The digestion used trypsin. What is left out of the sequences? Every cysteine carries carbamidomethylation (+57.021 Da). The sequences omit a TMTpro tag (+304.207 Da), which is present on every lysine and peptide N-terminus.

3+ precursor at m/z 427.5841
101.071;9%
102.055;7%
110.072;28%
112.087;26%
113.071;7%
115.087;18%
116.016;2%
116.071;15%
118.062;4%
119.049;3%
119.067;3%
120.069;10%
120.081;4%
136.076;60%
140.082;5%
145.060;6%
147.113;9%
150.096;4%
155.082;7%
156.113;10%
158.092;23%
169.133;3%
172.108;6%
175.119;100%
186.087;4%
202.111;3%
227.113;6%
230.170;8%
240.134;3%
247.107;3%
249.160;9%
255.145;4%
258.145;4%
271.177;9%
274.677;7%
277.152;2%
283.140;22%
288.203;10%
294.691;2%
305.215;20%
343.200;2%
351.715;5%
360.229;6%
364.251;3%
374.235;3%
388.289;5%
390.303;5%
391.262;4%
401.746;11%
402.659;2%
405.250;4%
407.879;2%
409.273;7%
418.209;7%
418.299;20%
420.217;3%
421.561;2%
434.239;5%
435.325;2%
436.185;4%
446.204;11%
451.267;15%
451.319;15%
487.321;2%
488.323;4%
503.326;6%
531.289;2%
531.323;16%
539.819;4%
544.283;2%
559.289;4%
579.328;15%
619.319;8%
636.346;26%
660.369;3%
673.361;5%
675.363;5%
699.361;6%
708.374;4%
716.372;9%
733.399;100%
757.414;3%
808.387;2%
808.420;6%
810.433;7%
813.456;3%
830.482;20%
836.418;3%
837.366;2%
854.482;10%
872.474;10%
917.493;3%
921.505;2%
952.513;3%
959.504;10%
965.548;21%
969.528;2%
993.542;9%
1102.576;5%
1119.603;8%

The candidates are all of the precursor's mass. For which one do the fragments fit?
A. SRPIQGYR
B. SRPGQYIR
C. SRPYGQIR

It's B: SRPGQYIR.

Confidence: near certain
Fragment annotation:
mz,ion
101.071,Q immonium
112.087,R-17 immonium
136.076,Y immonium
155.082,int PG
158.092,y1-17
175.119,y1
186.087,int GQ
271.177,y2-17
274.677,b2^2
283.140,int PGQ
288.203,y2
305.215,whole tag
343.200,b4-17^2
351.715,b4^2
364.251,a1
434.239,y3-17
446.204,int PGQY
451.267,y3
531.323,b2-17
559.289,int PGQYI
579.328,y4
619.319,y5-17
636.346,y5
716.372,y6-17
733.399,y6
813.456,b5-17
830.482,b5
872.474,y7-17
965.548,a6
993.542,b6